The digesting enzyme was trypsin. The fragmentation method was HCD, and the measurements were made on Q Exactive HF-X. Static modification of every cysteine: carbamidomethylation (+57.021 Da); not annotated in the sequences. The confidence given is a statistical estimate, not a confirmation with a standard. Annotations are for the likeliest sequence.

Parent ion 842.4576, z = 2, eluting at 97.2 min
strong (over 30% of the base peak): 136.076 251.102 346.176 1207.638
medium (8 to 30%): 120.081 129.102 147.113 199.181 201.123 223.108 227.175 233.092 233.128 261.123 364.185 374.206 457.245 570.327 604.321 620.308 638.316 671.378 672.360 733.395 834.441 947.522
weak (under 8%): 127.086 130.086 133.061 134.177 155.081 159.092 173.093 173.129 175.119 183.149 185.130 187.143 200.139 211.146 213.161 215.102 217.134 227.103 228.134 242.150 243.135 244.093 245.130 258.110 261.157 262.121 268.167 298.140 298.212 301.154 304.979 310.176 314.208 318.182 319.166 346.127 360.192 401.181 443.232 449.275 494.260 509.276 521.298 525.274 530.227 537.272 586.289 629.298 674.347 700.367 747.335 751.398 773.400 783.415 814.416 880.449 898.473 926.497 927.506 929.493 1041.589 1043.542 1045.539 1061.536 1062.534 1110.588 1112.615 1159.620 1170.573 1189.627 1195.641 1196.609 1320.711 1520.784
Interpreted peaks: 147.11 -> y1, 310.18 -> y2, 457.25 -> y3, 570.33 -> y4, 671.38 -> y5, 834.44 -> y6, 947.52 -> y7, 1110.59 -> y8, 1207.64 -> y9, 604.32 -> y9^2+, 1320.71 -> y10, 251.10 -> b2, 364.19 -> b3, 129.10 -> y1-H2O, 130.09 -> y1-NH3, 1189.63 -> y9-H2O, 233.09 -> b2-H2O, 346.18 -> b3-H2O, 223.11 -> a2, 173.13 -> int(SL-CO), 183.15 -> int(LP-CO), 199.18 -> int(LL-CO), 201.12 -> int(SL), 211.15 -> int(LP), 227.18 -> int(LL), 233.13 -> int(PY-CO), 261.12 -> int(PY), 261.16 -> int(LF), 314.21 -> int(SLL), 374.21 -> int(LPY), 525.27 -> int(YTLF), 537.27 -> int(PYLY), 638.32 -> int(PYLYT), 751.40 -> int(PYLYTL), 120.08 -> immonium F, 136.08 -> immonium Y
Putative IDs:
- YSLLPYLYTLFYK [99%]
PTMs: none
Chemical formula: C87H122N14O20
Theoretical neutral mass: 1682.8960 Da
Share of listed intensity explained: 68%
Bonds covered: 11 of 12
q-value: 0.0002
Observed mass: 1682.901 Da